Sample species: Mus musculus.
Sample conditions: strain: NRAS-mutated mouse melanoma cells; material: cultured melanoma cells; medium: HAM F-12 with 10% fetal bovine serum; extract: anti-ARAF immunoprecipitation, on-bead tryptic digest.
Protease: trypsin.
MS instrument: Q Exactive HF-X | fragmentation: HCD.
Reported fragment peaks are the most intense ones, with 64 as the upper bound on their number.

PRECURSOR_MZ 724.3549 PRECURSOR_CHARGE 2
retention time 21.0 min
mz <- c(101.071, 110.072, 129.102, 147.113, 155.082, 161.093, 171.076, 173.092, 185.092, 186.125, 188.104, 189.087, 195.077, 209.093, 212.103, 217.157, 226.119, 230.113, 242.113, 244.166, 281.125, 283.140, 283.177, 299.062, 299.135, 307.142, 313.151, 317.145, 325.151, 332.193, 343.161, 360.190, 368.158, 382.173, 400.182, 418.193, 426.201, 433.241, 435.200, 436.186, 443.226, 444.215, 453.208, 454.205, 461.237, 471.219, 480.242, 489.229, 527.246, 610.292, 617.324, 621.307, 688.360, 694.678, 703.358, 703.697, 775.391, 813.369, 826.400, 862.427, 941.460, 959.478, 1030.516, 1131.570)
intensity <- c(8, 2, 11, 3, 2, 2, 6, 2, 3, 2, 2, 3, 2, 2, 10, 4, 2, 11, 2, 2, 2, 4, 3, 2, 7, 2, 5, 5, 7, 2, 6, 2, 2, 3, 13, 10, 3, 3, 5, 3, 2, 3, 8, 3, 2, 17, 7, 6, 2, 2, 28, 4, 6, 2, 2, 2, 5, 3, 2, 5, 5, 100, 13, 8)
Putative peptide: STQTAPSSAPSTGQK
Confidence in the match: 0.99
PTMs: none | Formula: C58H98N18O25 | Calculated mass: 1446.6951 Da | Error: +0.1 ppm | Bonds covered: 11 of 14 | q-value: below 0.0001 | From protein: Nuclear pore complex protein Nup214 (Nup214, Q80U93) | Location: 645-659 | Species: Mus musculus | Order taken from the database: S1-T2, P10-S11, G13-Q14
Annotated peaks: {"Imm-Q": 101.071, "y1-H2O+": 129.102, "y1+": 147.113, "TA-H2O internal": 155.082, "a2+": 161.093, "b2-H2O+": 171.076, "TA internal": 173.092, "PS internal": 185.092, "b2+": 189.087, "TQ-H2O internal": 212.103, "TQ internal": 230.113, "b3-H2O+": 299.135, "b3+": 317.145, "y3+": 332.193, "APSS internal": 343.161, "b4-H2O+": 400.182, "b4+": 418.193, "y4+": 433.241, "a5+": 461.237, "b5-H2O+": 471.219, "y10++": 480.242, "b5+": 489.229, "PSSAPS internal": 527.246, "y6+": 617.324, "y13-H2O++": 621.307, "y7+": 688.360, "y8+": 775.391, "b9-H2O+": 813.369, "y9+": 862.427, "y10-H2O+": 941.460, "y10+": 959.478, "y11+": 1030.516, "y12+": 1131.570}